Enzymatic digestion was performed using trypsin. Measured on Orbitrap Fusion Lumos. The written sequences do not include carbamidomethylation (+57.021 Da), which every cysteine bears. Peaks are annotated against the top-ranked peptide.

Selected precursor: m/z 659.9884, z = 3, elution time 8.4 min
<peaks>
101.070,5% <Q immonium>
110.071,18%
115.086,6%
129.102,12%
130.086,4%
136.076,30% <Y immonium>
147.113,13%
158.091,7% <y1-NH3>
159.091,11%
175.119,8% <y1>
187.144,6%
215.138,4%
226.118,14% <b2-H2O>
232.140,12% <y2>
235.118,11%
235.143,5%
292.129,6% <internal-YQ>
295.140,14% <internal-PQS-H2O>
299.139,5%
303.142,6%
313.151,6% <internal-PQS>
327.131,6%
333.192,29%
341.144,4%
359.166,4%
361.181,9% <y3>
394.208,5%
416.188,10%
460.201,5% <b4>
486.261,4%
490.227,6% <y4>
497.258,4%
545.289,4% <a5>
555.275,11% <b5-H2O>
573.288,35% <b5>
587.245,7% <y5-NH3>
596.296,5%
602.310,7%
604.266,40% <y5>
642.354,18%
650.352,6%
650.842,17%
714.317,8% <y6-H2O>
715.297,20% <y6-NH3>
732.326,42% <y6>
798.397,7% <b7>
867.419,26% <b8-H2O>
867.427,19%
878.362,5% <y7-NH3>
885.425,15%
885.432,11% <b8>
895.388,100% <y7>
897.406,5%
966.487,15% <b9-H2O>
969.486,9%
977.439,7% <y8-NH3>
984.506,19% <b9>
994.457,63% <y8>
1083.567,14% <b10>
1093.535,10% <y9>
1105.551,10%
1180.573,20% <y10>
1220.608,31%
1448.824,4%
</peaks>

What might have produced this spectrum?
  DKTDLPQSVVYQNEEGR: 0.99

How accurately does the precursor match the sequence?
m/z calculated: 659.9886. Resulting error: -0.3 ppm.